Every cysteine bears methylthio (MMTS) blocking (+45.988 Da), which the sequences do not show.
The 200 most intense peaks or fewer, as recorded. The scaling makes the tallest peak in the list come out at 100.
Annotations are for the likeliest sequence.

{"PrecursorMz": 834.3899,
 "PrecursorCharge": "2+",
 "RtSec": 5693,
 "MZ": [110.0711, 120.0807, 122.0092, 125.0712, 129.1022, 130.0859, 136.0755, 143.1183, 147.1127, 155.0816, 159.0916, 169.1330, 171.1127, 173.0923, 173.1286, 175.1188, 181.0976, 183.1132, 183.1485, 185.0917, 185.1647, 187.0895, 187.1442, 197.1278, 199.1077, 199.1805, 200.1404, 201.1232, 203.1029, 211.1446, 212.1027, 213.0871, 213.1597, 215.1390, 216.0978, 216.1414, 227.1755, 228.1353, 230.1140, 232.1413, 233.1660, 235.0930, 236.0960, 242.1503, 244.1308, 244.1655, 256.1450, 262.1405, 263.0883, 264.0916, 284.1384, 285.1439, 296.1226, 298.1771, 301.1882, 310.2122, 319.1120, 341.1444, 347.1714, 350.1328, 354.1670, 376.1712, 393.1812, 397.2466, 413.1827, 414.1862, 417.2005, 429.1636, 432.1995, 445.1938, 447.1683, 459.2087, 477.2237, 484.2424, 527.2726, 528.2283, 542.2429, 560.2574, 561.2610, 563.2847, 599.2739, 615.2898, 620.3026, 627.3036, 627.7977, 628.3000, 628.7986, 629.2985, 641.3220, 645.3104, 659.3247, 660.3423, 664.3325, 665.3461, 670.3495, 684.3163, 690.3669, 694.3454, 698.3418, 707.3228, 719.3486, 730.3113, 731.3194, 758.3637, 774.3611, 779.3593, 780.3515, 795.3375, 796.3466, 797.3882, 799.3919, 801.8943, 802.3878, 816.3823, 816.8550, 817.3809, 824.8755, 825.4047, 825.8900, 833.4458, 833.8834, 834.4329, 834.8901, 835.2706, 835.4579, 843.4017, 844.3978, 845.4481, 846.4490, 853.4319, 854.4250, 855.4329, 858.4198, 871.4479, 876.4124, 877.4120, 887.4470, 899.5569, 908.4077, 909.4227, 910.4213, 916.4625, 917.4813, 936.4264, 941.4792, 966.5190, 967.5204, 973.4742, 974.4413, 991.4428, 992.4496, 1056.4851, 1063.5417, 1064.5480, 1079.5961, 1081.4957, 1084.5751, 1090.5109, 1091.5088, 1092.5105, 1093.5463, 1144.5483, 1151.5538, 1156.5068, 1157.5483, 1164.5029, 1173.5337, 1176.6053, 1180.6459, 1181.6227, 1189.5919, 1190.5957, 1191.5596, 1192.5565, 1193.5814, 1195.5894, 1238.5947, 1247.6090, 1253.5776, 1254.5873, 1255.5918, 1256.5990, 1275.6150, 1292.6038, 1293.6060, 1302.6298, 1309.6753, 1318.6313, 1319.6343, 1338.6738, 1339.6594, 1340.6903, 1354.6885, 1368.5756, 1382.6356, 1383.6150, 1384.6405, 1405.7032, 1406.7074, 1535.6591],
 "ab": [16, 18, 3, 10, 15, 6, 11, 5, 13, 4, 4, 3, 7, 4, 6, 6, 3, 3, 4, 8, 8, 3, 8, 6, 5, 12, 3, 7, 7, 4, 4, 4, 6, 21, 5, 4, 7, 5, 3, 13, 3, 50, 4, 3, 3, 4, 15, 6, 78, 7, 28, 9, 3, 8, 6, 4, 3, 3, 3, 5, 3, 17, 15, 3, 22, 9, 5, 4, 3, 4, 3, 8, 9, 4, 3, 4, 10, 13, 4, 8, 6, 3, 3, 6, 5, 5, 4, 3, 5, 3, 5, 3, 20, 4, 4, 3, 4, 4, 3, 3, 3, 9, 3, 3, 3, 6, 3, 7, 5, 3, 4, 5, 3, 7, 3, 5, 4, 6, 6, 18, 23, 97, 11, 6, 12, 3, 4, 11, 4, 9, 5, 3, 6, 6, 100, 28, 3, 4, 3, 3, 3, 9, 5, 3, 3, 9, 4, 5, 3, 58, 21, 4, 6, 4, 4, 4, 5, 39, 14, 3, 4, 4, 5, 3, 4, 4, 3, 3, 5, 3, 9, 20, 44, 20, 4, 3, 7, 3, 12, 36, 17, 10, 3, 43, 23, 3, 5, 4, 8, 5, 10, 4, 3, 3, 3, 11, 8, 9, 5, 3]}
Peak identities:
| m/z | ion |
|---|---|
| 147.1127 | y(1)+ +K |
| 262.1405 | y(2)+ +D |
| 393.1812 | y(3)+ +M |
| 563.2847 | y(5)+ +GI |
| 664.3325 | y(6)+ +T |
| 779.3593 | y(7)+ +D |
| 876.4124 | y(8)+ +P |
| 991.4428 | y(9)+ +D |
| 1090.5109 | y(10)+ +V |
| 1191.5596 | y(11)+ +T |
| 1292.6038 | y(12)+ +T |
| 1405.7032 | y(13)+ +L |
| 263.0883 | b(2)+ +CL |
| 376.1712 | b(3)+ +L |
| 477.2237 | b(4)+ +T |
| 129.1022 | y(1)-H2O+ |
| 130.0859 | y(1)-NH3+ |
| 244.1308 | y(2)-H2O+ |
| 1173.5337 | y(11)-H2O+ |
| 694.3454 | y(13)-H2O++ |
| 459.2087 | b(4)-H2O+ |
| 560.2574 | b(5)-H2O+ |
| 659.3247 | b(6)-H2O+ |
| 774.3611 | b(7)-H2O+ |
| 122.0092 | a(1)+ |
| 235.0930 | a(2)+ |
| 143.1183 | internal GI-CO |
| 171.1127 | internal GI |
| 173.1286 | internal TV-CO |
| 183.1132 | internal TV-H2O |
| 185.0917 | internal DP-CO |
| 187.1442 | internal LT-CO |
| 197.1278 | internal LT-H2O |
| 199.1805 | internal LL-CO |
| 201.1232 | internal TV |
| 203.1029 | internal TT |
| 213.0871 | internal DP |
| 215.1390 | internal LT |
| 227.1755 | internal LL |
| 417.2005 | internal TTVD |
| 429.1636 | internal DPDT |
| 484.2424 | internal PDTGI |
| 216.1414 | internal LT M+1 |
| 236.0960 | a(2)+ M+1 |
| 264.0916 | b(2)+ M+1 |
| 561.2610 | b(5)-H2O+ M+1 |
| 877.4120 | y(8)+ M+1 |
| 992.4496 | y(9)+ M+1 |
| 1091.5088 | y(10)+ M+1 |
| 1092.5105 | y(10)+ M+2 |
| 1192.5565 | y(11)+ M+1 |
| 1293.6060 | y(12)+ M+1 |
| 1406.7074 | y(13)+ M+1 |
Suggested sequence: CLLTTVDPDTGIMDK
P(correct): 99%
Modified residues: only the fixed ones
Molecular formula: C69H118N16O25S3
Intensity explained: 46%
Cleavages seen: 12 of 14

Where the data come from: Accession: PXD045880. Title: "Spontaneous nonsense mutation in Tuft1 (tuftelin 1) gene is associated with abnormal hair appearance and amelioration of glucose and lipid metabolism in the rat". Organism(s): Rattus norvegicus. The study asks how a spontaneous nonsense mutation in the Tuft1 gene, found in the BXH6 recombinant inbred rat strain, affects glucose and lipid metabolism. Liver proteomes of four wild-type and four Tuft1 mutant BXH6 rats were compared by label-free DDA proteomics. Digestion: trypsin. The mass spectrometer used was Orbitrap Exploris 480, with HCD as the fragmentation method.